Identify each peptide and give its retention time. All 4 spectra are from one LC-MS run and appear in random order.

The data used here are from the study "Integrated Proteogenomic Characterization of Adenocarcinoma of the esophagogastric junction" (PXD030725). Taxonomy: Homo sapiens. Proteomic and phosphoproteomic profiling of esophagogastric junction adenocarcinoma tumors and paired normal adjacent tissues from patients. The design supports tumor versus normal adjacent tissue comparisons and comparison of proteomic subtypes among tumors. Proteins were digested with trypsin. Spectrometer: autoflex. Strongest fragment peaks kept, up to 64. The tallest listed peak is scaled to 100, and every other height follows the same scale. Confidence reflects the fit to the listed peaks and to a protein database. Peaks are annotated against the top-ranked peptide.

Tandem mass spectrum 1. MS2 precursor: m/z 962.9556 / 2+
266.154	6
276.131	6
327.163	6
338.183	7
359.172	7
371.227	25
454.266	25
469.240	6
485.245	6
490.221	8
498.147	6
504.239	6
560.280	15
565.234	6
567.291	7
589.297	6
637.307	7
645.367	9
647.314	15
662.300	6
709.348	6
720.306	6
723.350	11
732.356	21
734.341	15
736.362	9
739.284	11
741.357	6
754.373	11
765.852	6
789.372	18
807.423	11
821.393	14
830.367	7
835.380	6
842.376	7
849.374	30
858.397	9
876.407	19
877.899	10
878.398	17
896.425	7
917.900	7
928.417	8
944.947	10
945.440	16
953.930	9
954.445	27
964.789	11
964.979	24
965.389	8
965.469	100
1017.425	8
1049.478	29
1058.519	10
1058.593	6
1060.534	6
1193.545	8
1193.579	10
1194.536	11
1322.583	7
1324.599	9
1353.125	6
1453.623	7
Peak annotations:
y5	560.280
y6	647.314
y7	734.341
y8	849.374
y10	1049.478
y12	1193.545
y13	1322.583
y14	1453.623
y17(2+)	877.899
b4	371.227
b7	732.356
b8	789.372
b9	876.407
y3-18	338.183
y4-18	485.245
b5-18	454.266
b9-18	858.397
b10-18	945.440
b11-18	1058.519
prec-18(2+)	953.930
prec-17(2+)	954.445
y17(2+) isotope	878.398
Matches: {"AVISTMEGSSLDSSGFSLH": 0.99}
RT (min): 60.2

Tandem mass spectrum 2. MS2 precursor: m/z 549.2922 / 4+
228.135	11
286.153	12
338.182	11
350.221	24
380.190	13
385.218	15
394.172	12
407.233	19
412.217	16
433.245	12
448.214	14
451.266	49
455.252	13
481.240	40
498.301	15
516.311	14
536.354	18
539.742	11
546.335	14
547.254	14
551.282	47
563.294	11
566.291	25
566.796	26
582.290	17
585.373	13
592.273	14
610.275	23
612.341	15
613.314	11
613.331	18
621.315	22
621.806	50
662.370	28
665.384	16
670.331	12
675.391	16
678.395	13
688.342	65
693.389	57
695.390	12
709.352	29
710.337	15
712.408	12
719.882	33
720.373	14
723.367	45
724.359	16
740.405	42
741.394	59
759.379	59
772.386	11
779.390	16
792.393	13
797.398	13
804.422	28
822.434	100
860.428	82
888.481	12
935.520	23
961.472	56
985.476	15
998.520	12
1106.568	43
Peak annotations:
y4	551.282
y5	688.342
y6	759.379
y6(2+)	380.190
y7	860.428
y8	961.472
y8(2+)	481.240
y10(2+)	566.291
b3	350.221
b4	451.266
b6	693.389
b7	822.434
b8	935.520
y5-18	670.331
y11-18(2+)	621.315
y11-17(2+)	621.806
b5-18	546.335
b6-18	675.391
b7-18	804.422
int VHT	338.182
y10(2+) isotope	566.796
Matches: {"IVHTIEEIQGLTTAHEQFK": 0.99}
RT (min): 48.0

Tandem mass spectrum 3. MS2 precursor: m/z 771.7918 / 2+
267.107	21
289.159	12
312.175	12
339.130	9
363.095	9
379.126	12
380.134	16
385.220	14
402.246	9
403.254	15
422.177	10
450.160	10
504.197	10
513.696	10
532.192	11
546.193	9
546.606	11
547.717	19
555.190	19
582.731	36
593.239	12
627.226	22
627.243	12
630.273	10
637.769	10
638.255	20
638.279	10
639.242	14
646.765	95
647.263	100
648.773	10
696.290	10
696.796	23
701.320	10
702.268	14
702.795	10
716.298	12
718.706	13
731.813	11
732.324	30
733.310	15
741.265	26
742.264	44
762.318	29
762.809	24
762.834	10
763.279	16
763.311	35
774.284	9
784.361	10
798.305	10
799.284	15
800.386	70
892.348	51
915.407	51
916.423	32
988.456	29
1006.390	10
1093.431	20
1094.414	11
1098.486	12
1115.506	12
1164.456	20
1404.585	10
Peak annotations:
y2	312.175
y5	732.324
y6	892.348
y7	1006.390
y8	1093.431
y9	1164.456
y9(2+)	582.731
y10(2+)	646.765
y11(2+)	696.290
b3	379.126
b4	450.160
y10-17(2+)	638.255
prec-17(2+)	763.279
y10(2+) isotope	647.263
Matches: {"C(triox)VQASNC(cam)PC(cam)YHR": 0.90}
RT (min): 10.5

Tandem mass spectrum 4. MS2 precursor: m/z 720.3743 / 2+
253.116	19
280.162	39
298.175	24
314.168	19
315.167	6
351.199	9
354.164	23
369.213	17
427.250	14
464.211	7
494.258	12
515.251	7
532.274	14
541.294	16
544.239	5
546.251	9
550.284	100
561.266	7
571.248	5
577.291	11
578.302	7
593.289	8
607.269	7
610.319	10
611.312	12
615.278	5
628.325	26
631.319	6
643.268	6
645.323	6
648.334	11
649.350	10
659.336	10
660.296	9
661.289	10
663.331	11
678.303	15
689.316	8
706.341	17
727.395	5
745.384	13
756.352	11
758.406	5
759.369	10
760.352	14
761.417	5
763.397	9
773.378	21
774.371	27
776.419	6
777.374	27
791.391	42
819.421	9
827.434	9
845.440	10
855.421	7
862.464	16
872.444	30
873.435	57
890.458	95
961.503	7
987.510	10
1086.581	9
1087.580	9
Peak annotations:
y2	253.116
y3	354.164
y5	550.284
y6	649.350
b3	314.168
b4	427.250
b5	541.294
b6	628.325
b7	791.391
b8	890.458
b9	987.510
b10	1086.581
y5-18	532.274
b6-18	610.319
b7-18	773.378
b7-17	774.371
b8-18	872.444
b8-17	873.435
a7	763.397
a8	862.464
int PVT-18	280.162
int PVT	298.175
int LNS	315.167
int PVTA	369.213
int NSYV	464.211
b10 isotope	1087.580
Matches: {"LAELNSYVPVTAY": 0.99}
RT (min): 70.7